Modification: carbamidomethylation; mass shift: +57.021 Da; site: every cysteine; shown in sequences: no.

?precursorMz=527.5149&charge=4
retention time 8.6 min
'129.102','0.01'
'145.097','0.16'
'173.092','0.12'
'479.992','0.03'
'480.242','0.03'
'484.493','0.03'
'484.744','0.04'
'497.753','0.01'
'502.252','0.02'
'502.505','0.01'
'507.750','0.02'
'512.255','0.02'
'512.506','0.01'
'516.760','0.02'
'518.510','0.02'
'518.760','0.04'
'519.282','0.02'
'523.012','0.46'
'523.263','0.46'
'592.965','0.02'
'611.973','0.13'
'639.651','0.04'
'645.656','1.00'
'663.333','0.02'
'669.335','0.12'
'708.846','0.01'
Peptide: TATGQRTCAKPCQKPSTSK
Confidence: 0.90
Chemical formula: C84H147N29O30S2 | Calculated mass: 2106.0310 Da | Mass error: -0.2 ppm | Share of listed intensity explained: 91% | Bond coverage: 6 of 18 | Residues the ladder does not order: Q5-K10, P11-K14, P15-K19
Fragment annotation:
129.102	y1-H2O
145.097	a2
173.092	b2
484.493	y17++++
484.744	y17++++ M+1
502.252	y5-NH3
507.750	y9-H2O++
516.760	y9++
519.282	y5
523.012	precursor-H2O++++
523.263	precursor-NH3++++
592.965	y15+++
611.973	y16+++
645.656	y17+++
669.335	y18+++

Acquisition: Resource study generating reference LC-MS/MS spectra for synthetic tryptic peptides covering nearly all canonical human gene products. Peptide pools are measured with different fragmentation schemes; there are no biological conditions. Sample details: run type: standard. The data were collected using HCD fragmentation. No biological sample was used; the peptides were synthesised.